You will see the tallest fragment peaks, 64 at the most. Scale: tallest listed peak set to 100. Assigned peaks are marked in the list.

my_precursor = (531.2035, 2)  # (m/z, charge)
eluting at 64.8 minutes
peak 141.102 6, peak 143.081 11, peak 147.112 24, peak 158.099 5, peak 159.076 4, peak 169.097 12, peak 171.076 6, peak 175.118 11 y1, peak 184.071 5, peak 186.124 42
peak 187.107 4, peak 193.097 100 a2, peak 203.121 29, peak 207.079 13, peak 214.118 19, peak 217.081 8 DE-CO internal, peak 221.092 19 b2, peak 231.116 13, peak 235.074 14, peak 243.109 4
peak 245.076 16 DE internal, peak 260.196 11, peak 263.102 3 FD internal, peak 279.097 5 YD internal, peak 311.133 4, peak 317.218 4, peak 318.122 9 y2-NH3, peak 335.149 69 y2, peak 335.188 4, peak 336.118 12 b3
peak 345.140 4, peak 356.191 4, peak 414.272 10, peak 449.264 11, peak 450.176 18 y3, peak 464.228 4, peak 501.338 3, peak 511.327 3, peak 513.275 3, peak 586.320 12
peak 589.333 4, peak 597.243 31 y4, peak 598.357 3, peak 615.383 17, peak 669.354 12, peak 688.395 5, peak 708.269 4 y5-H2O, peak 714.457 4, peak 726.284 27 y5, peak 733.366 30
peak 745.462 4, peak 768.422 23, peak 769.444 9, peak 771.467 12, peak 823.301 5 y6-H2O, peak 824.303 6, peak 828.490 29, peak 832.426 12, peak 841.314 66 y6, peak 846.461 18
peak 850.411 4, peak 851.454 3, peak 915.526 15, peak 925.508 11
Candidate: GYDEFDC[Carbamidomethyl]R (99%)
PTMs: carbamidomethylation on C7; Mass error: +0.4 ppm; Bond coverage: 6 of 7; From protein: Hydrolase (B9G79_13710, A0A1Z3NAR1); Termini: one end was not made by the enzyme; Order taken from the database: G1-Y2

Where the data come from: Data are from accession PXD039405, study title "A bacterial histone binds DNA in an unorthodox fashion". Recorded for this sample: organism: Bdellovibrio bacteriovorus; material: cells; extract: whole cell extract; method: Q Exactive, HCD, 120 min gradient. Enzyme used for proteolysis: trypsin. Precursor fragmentation: HCD.